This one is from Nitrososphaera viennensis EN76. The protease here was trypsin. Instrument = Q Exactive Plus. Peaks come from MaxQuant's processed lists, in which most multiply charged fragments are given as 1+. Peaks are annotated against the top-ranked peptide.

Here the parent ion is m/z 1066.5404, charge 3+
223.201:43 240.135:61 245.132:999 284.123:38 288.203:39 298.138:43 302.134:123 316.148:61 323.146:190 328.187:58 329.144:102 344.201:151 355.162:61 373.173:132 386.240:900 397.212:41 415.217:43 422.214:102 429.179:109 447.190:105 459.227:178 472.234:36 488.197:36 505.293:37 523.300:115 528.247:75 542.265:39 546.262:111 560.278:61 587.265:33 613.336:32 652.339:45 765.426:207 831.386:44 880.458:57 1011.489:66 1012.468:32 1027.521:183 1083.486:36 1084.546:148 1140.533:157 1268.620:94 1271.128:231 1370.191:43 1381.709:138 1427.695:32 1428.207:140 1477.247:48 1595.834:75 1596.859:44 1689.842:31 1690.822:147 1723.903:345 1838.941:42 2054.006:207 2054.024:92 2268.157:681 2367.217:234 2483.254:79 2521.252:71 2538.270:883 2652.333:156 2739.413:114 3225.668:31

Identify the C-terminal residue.
Lysine (K)

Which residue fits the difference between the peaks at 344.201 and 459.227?
The spacing of 115.026 matches aspartate (D), whose residue mass is 115.027.

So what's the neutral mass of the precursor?
3196.599 Da; that is (m/z − 1.00728) times 3.

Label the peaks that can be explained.
int PAA = 240.135; b2 = 245.132; int VDS-H2O = 284.123; int DSL-H2O = 298.138; int VDS = 302.134; int DSL = 316.148; int LVD = 328.187; b3 = 344.201; int DSLG = 373.173; y4 = 386.240; int LVDS = 415.217; b4 = 459.227; y5 = 523.300; b5-H2O = 528.247; b5 = 546.262; y6 = 652.339; y7 = 765.426; b8 = 831.386; y8 = 880.458; y9 = 1011.489; y19²⁺ = 1027.521; y10 = 1140.533; y11 = 1268.620; y26²⁺ = 1370.191; y12 = 1381.709; y27²⁺ = 1427.695; y28²⁺ = 1477.247; y14 = 1595.834; y16 = 1723.903; y17 = 1838.941; y19 = 2054.024; y21 = 2268.157; y22 = 2367.217; y24-H2O = 2521.252; y25 = 2652.333; y26 = 2739.413

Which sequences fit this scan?
MLVDSLGDVTITNDGATILKEMDIEHPAAK (confidence 99%)

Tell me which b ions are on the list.
b2, b3, b4, b5 and b8.

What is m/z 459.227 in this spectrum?
Peak m/z 459.227 -> b4: the first 4 residues (MLVD), charge 1+.

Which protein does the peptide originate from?
Archaeal thermosome (ths3, A0A060HRT5), residues 4 to 33.

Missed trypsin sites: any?
Number missed: 1, directly after K20.